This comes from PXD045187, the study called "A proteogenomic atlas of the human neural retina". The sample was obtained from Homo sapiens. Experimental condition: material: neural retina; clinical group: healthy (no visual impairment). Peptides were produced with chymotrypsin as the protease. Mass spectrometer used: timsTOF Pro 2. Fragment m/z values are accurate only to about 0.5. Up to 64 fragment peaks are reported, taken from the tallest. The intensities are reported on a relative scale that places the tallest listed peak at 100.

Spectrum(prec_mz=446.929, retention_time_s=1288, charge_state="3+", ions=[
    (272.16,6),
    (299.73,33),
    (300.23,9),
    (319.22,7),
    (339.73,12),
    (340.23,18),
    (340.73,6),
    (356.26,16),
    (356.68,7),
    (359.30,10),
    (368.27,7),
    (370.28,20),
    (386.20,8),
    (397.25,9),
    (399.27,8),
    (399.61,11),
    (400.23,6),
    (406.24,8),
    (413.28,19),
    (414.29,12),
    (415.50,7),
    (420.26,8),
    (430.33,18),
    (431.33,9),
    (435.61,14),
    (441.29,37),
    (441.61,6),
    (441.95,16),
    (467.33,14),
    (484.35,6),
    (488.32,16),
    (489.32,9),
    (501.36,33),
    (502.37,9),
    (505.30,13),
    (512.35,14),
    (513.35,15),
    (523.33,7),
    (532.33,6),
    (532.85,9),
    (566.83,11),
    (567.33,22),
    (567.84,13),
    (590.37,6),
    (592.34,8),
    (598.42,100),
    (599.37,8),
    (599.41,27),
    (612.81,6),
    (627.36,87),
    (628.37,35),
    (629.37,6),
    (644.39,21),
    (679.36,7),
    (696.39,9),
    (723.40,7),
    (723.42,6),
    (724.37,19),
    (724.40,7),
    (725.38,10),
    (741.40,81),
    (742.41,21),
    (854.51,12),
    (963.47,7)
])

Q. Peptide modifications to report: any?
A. No, nothing to report.

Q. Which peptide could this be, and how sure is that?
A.
1. KNIGVDNPAAKVL, probability 99%

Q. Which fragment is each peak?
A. y3 at 359.30 | y4 at 430.33 | y5 at 501.36 | y6 at 598.42 | y6^2 at 299.73 | y7^2 at 356.68 | b3 at 356.26 | b4 at 413.28 | b5 at 512.35 | b6 at 627.36 | b7 at 741.40 | b7-18 at 723.40 | b7-17 at 724.40 | b10-17 at 963.47 | precursor-18^3 at 441.29 | y5 13C at 502.37 | y6 13C at 599.37 | b6 13C at 628.37 | b7 13C at 742.41

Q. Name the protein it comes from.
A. T-complex protein 1 subunit beta (CCT2, P78371), residues 72 to 84.

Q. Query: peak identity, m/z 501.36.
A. The ion y5 accounts for m/z 501.36: the last 5 residues (AAKVL), charge 1+.

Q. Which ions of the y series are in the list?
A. y3, y4, y5, y6 and y7.

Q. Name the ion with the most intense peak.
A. The signal at m/z 598.42 corresponds to y6, namely the last 6 residues (PAAKVL), charge 1+.